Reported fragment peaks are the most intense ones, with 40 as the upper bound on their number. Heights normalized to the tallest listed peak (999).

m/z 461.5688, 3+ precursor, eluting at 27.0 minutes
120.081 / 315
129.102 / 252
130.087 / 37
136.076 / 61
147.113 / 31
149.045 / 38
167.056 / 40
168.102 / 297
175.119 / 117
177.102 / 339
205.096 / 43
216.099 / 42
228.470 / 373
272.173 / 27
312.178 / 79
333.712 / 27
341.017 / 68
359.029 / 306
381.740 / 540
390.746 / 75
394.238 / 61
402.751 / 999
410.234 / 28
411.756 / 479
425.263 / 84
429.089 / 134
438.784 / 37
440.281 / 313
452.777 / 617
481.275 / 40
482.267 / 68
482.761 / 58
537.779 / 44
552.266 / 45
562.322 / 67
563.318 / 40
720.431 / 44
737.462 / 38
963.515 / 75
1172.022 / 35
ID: GFSQSSNLHIHR (0.99)
PTMs: none | Elemental formula: C59H91N21O18 | Calculated monoisotopic mass: 1381.6851 Da | Error: -0.4 ppm | Explained intensity: 18% | Protein: Zinc finger protein 239 (ZNF239, Q16600) | Protein's organism: Homo sapiens | Residues the ladder does not order: G1-F2, S3-Q4, S5-L8
Labelled peaks:
120.08: imm F
175.12: y1
177.10: a2
205.10: b2
312.18: y2
425.26: y3
537.78: y9-NH3(2+)
562.32: y4
963.52: y8

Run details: In terms of species, the sample is from Homo sapiens. Nuclear extracts (5 mg) immunoprecipitated with mNeonGreen-Trap magnetic agarose beads, on-bead trypsin/LysC digestion, C18 StageTip desalting; label-free nanoLC-MS/MS on Orbitrap Exploris 480. The sample: strain: HEK-293T; material: nuclear extract; extract: mNeonGreen-Trap immunoprecipitation. Protease for the digest: trypsin. The instrument in this experiment was Orbitrap Exploris 480; ions were fragmented by HCD.